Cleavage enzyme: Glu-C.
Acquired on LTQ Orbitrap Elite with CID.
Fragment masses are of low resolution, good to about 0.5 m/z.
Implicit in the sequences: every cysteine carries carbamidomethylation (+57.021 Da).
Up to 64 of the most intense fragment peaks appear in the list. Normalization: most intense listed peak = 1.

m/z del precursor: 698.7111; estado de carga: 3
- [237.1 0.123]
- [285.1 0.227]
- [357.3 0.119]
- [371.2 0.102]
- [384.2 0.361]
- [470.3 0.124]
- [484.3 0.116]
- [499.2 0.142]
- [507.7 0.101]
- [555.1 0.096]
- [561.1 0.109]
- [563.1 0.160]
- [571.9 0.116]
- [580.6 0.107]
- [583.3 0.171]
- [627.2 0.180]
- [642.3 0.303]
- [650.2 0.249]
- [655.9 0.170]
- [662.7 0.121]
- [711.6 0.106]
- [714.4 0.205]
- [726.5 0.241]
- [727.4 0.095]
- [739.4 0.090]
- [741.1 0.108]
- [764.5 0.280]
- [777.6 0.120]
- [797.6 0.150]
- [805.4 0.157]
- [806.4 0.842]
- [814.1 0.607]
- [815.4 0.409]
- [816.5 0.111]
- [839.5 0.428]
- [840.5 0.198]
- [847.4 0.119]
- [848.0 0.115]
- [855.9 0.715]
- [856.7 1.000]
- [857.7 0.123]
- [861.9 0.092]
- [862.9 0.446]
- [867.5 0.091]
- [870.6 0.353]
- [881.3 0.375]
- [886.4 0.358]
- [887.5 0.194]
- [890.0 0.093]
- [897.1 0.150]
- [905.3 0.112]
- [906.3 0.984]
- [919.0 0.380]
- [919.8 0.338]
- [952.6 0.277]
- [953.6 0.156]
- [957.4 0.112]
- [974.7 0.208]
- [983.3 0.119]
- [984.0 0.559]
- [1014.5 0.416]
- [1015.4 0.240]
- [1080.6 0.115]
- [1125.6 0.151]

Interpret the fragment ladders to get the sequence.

From precursor m/z 698.7111 and charge 3+, the neutral mass comes to 2093.111 Da.

y series, read from the C-terminus, beginning at water plus a proton (19.018):
y2 285.1: +266.1 = possibly E + H (order not shown)
y3 384.2: +99.1 = V
y4 499.2: +115.0 = D
y5 627.2: +128.0 = K/Q
y6 714.4: +87.2 = S
y7 815.4: +101.0 = T
y8 886.4: +71.0 = A
y9 957.4: +71.0 = A
y10 1014.5: +57.1 = G
Delta mass, final y ion to intact peptide (MH+): 1079.6 = a gap, not read here

The b series is read from the N-terminus and starts from a proton (1.007):
b? 371.2: +370.2 = a gap, not read here
b? 484.3: +113.1 = L/I
b? 726.5: +242.2 = possibly E + L/I, or K/Q + N (order not shown)
b? 839.5: +113.0 = L/I
b? 952.6: +113.1 = L/I
b? 1080.6: +128.0 = K/Q

Combined: [gap 370.2]L[gap 242.2]LL(K/Q)GAATS(K/Q)DV[gap 266.1]. These steps give only the mass of each gap. I and L are not distinguished.

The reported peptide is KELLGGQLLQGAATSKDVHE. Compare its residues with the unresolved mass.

370.2 = KEL (calculated 370.222)
242.2 = GGQ (calculated 242.102)
266.1 = HE (calculated 266.102)
Whole peptide: calculated 2093.112 Da, measured 2093.111.

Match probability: 99%
Peak annotations:
- 285.1: y2+ +HE
- 384.2: y3+ +V
- 499.2: y4+ +D
- 627.2: y5+ +K
- 714.4: y6+ +S
- 815.4: y7+ +T
- 886.4: y8+ +A
- 957.4: y9+ +A
- 1014.5: y10+ +G
- 507.7: y10++
- 571.9: y11++ +Q
- 777.6: y15++
- 806.4: y16++ +G
- 862.9: y17++ +L
- 919.0: y18++ +L
- 371.2: b3+ +KEL
- 484.3: b4+ +L
- 726.5: b7+ +GGQ
- 839.5: b8+ +L
- 952.6: b9+ +L
- 1080.6: b10+ +Q
- 855.9: b17++
- 727.4: b7+ iso1
- 816.5: y7+ iso1
- 840.5: b8+ iso1
- 887.5: y8+ iso1
- 953.6: b9+ iso1
- 1015.4: y10+ iso1